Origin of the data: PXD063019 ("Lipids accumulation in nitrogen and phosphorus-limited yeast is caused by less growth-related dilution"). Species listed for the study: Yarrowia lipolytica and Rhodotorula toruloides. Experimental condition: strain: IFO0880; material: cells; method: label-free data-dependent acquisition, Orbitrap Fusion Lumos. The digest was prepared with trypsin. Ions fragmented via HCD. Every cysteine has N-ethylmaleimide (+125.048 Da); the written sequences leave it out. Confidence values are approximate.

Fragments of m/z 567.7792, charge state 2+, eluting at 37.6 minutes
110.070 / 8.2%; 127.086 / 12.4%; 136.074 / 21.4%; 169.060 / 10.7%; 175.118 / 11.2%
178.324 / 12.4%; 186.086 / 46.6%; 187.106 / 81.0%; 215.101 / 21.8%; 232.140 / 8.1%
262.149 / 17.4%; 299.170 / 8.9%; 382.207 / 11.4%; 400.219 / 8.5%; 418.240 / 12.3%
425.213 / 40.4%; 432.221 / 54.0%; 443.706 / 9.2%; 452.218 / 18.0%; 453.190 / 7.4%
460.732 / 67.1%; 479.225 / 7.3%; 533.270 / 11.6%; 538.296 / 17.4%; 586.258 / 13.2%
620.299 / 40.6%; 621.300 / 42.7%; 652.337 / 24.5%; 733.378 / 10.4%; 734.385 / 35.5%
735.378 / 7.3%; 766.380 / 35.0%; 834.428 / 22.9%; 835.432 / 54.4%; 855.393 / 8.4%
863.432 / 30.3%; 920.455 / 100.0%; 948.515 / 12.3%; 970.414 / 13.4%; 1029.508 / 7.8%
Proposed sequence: DVGPNNLYSR (confidence 0.99)
Cleavages seen: 8 of 9
Protein match: BY PROTMAP: gi|647400293|emb|CDR45635.1| RHTO0S11e02828g1_1 [Rhodosporidium toruloides] (FGENESH: predicted gene_3.101, A0A0K3C7W8)
Species: Rhodotorula toruloides
Neutral mass: 1133.544 Da
Residues the ladder does not order: D1-V2
Explained peaks: 136.07 -> imm(Y); 175.12 -> y1; 187.11 -> a2; 215.10 -> b2; 262.15 -> y2; 425.21 -> y3; 432.22 -> y7++; 452.22 -> y8-NH3++; 460.73 -> y8++; 538.30 -> y4; 652.34 -> y5; 766.38 -> y6; 855.39 -> b8-H2O; 863.43 -> y7; 920.46 -> y8